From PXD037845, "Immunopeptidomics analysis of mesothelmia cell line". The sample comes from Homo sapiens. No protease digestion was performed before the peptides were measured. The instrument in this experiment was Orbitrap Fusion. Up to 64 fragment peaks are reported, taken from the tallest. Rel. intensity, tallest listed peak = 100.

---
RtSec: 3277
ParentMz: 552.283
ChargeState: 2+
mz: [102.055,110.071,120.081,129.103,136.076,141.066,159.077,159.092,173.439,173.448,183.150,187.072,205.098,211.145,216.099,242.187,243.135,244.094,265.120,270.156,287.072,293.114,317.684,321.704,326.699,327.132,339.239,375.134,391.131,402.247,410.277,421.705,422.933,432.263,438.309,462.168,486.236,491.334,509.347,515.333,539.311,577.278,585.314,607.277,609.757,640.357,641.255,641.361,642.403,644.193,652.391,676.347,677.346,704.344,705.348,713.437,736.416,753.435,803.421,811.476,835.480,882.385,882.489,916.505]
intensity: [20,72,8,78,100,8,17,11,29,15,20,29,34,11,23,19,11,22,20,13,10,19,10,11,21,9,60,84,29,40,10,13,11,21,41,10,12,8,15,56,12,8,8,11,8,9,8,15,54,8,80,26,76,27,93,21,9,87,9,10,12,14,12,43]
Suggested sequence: NEM(ox)APLKVW
Estimated confidence: 90%
Could also be: none close
Bond coverage: 5 of 8
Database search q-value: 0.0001
Taxon: Homo sapiens
Precursor neutral mass: 1102.551 Da
Assignments:
imm(E)	102.055
imm(W)	159.092
y1	205.098
a2	216.099
b2	244.094
y5²⁺	321.704
b3-CH4SO	327.132
b3	391.131
y3	432.263
b4	462.168
y5	642.403
y6	713.437
Probable co-eluting peptide: GEYTHIRNI, 2+, precursor 551.79. Ions: b2 187.072, y3 402.247, y4 515.333, y5 652.391, y7 916.505